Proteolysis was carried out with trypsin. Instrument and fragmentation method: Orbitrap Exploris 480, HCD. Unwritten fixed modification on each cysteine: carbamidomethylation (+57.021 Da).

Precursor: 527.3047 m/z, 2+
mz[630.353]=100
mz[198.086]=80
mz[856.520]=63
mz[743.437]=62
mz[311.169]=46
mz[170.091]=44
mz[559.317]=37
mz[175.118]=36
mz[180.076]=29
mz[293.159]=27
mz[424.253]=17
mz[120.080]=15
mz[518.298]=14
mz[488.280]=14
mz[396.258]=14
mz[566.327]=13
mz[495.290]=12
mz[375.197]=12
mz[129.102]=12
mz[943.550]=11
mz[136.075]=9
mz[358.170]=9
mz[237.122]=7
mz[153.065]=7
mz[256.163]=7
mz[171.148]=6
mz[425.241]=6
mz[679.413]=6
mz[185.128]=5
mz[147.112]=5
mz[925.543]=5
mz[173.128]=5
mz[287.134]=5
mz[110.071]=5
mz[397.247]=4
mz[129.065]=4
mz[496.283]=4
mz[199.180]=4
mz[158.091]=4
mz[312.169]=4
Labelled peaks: y1 +R at 175.12, y3 +AE at 375.20, y4 +I at 488.28, y5 +A at 559.32, y6 +A at 630.35, y7 +I at 743.44, y8 +L at 856.52, y9 +S[Dehydrated] at 925.54, b2 +QS[Dehydrated] at 198.09, b3 +L at 311.17, b4 +I at 424.25, b5 +A at 495.29, b6 +A at 566.33, b7 +I at 679.41, y1-17 at 158.09, y2-17 at 287.13, y3-17 at 358.17, b2-18 at 180.08, b3-18 at 293.16, a2 at 170.09, a4 at 396.26, prec-18^2+ at 518.30, int. IA at 185.13, int. IAA at 256.16
Top hit: QS[Dehydrated]LIAAIAER
Match probability: 90%
Alternative assignments: none
Cleavages seen: 8 of 9; Stretches of unproven order: A8-E9